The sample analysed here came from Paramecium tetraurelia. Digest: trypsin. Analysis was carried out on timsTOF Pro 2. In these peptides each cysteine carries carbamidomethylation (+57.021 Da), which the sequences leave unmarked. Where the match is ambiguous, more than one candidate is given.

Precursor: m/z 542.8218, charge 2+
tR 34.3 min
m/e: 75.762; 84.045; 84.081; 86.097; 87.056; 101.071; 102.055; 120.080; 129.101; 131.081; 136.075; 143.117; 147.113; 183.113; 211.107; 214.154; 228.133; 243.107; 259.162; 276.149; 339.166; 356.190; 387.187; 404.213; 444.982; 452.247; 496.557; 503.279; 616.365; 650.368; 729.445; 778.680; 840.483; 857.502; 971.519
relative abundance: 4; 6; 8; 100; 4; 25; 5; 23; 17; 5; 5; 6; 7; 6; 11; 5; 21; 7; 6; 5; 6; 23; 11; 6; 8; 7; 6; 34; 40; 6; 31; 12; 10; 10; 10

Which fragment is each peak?
147.113  y1 +K
404.213  y3 +QE
503.279  y4 +V
616.365  y5 +L
729.445  y6 +L
857.502  y7 +Q
228.133  b2 +LN
356.190  b3 +Q
129.101  y1-H2O
387.187  y3-NH3
840.483  y7-NH3
211.107  b2-NH3
339.166  b3-NH3
452.247  b4-NH3
243.107  int(NQ)
84.045  Imm-E-H2O
84.081  Imm-K-NH3
86.097  Imm-L/I
87.056  Imm-N
101.071  Imm-Q
102.055  Imm-E

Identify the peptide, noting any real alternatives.
1. LNQLLVQEK	0.99

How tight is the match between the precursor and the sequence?
The m/z should be 542.8217 in theory, so the error is +0.2 ppm.

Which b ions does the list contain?
b2 and b3.